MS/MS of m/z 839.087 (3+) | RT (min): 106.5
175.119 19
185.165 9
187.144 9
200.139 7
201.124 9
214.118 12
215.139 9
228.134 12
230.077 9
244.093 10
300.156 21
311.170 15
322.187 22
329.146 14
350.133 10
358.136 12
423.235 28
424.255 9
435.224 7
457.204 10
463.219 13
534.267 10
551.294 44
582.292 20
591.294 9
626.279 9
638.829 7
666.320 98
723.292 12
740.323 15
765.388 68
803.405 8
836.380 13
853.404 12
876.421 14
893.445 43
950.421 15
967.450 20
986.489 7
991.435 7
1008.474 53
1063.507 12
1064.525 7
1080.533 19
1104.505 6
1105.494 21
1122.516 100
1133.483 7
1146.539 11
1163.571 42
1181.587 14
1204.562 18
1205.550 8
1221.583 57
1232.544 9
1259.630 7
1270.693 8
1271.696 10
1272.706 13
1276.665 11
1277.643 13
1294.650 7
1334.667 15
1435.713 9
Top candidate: IGEYYNLNLTIVNDQVDQTFR, probability 0.99
PTMs: none | Calculated monoisotopic mass: 2514.2391 Da | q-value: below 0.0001 | Organism: Escherichia coli | Residues the ladder does not order: I1-E3
Assignments: 175.119 is y1 +R, 322.187 is y2 +F, 423.235 is y3 +T, 551.294 is y4 +Q, 666.320 is y5 +D, 765.388 is y6 +V, 893.445 is y7 +Q, 1008.474 is y8 +D, 1122.516 is y9 +N, 1221.583 is y10 +V, 1334.667 is y11 +I, 1435.713 is y12 +T, 300.156 is b3 +IGE, 463.219 is b4 +Y, 626.279 is b5 +Y, 740.323 is b6 +N, 853.404 is b7 +L, 967.450 is b8 +N, 1080.533 is b9 +L, 1181.587 is b10 +T, 534.267 is y4-NH3, 876.421 is y7-NH3, 1104.505 is y9-H2O, 1105.494 is y9-NH3, 1204.562 is y10-NH3, 723.292 is b6-NH3, 836.380 is b7-NH3, 950.421 is b8-NH3, 1063.507 is b9-NH3, 1163.571 is b10-H2O, 1276.665 is b11-H2O, 1277.643 is b11-NH3, 435.224 is a4, 187.144 is int LT-CO, 200.139 is int NL-CO, 214.118 is int VN, 215.139 is int LT, 228.134 is int NL, 230.077 is int ND, 244.093 is int DQ, 329.146 is int VND, 350.133 is int GEY, 358.136 is int NDQ, 457.204 is int VNDQ

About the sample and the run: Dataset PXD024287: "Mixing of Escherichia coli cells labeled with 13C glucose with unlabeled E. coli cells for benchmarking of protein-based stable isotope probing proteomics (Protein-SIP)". The analysed material came from Escherichia coli. Benchmark for protein-based stable isotope probing (Protein-SIP) algorithms. Escherichia coli was grown to near-complete labeling on M9 glucose in which 1% or 10% of the glucose was single-carbon (13C2) or fully labeled (13C1-6) 13C glucose, in triplicate cultures. Labeled cells were then mixed with unlabeled cells at fixed ratios (50% to 99% unlabeled) to test quantification of partial labeling. The sample: strain: K-12; material: cell pellet; medium: M9 minimal medium with glucose. The protease here was trypsin. MS/MS on Q Exactive Plus, fragmentation by HCD.